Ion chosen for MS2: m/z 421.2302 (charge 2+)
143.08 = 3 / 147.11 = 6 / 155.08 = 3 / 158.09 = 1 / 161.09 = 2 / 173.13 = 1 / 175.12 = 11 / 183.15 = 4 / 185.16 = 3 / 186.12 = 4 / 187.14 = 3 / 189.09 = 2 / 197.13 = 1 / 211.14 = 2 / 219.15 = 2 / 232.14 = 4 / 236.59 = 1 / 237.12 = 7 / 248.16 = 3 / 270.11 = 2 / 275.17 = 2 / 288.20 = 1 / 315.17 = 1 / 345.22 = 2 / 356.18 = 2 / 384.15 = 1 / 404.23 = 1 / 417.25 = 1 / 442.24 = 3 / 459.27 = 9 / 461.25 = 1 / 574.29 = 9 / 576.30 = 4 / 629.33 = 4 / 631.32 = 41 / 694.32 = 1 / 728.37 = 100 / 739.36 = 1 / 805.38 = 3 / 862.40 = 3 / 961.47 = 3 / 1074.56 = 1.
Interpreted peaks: 175.12 is y1, 232.14 is y2, 345.22 is y3, 459.27 is y4, 574.29 is y5, 631.32 is y6, 728.37 is y7, 211.14 is b2, 158.09 is y1-NH3, 442.24 is y4-NH3, 356.18 is y7-NH3(2+), 183.15 is a2, 155.08 is internal-PG, 270.11 is internal-PGD, 384.15 is internal-PGDN
Leading candidate: LPGDNIGR [confident]
Modifications: none | Theoretical neutral mass: 840.4454 Da | Precursor error: +0.6 ppm | Share of listed intensity explained: 74% | Backbone bonds with an ion: 7 of 7 | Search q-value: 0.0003 | Source protein: rRNA biogenesis protein RRP5 (let-716, Q18038) | Protein's organism: Caenorhabditis elegans | Observed mass: 840.446 Da

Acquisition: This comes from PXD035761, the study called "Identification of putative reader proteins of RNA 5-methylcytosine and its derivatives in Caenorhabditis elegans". Material from Caenorhabditis elegans was analysed. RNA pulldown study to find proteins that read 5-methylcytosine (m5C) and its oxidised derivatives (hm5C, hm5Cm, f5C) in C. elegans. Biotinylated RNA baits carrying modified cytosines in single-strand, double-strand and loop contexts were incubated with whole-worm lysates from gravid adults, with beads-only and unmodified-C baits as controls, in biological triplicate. Sample conditions: material: whole worm lysate, RNA bait pulldown; time: gravid adult; medium: NGM plates with E. coli HB101. The sample was digested using trypsin. Measurements were performed with Q Exactive as the instrument. Fragment peaks have been charge-reduced to 1+ wherever their charge could be determined.